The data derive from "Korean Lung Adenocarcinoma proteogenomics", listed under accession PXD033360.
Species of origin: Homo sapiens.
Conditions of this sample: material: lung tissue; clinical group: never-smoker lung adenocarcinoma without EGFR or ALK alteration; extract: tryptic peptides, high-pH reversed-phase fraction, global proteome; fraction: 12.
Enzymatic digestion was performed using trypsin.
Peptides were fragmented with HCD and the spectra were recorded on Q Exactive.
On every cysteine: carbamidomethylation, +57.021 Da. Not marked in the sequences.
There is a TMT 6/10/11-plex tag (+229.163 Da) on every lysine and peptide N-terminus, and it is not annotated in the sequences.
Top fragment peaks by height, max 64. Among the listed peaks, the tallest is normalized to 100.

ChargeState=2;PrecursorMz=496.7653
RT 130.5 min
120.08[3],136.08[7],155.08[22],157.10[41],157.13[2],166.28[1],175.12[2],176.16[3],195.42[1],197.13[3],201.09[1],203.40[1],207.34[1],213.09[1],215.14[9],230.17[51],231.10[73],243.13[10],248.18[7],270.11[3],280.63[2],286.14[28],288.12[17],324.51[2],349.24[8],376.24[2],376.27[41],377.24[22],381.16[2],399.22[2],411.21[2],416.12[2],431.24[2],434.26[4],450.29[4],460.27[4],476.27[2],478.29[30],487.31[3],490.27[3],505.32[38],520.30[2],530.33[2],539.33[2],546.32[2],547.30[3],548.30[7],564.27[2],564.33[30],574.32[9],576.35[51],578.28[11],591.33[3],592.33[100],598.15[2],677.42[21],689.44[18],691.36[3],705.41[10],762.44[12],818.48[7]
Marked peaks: 231.10 [y2 +PD]; 288.12 [y3 +G]; 377.24 [b1 +F]; 478.29 [b2 +T]; 592.33 [b3 +N]; 705.41 [b4 +I]; 762.44 [b5 +G]; 213.09 [y2-H2O]; 270.11 [y3-H2O]; 460.27 [b2-H2O]; 574.32 [b3-H2O]; 349.24 [a1]; 450.29 [a2]; 564.33 [a3]; 677.42 [a4]; 155.08 [internal GP]; 120.08 [immonium F]; 230.17 [intact tag]
Best match: FTNIGPD
P(correct): 0.95
Modifications: only the fixed ones
Formula: C42[13C]4H70N9[15N]O14
Monoisotopic mass: 991.5178 Da
Precursor mass error: -1.7 ppm
Matched intensity: 55%
Bonds covered: 5 of 6
Protein match: Fibronectin (FN1, P02751)
Protein positions: 1366-1372
Taxon: Homo sapiens
Precursor neutral mass: 991.516 Da
Termini: one end was not made by the enzyme
Order taken from the database: P6-D7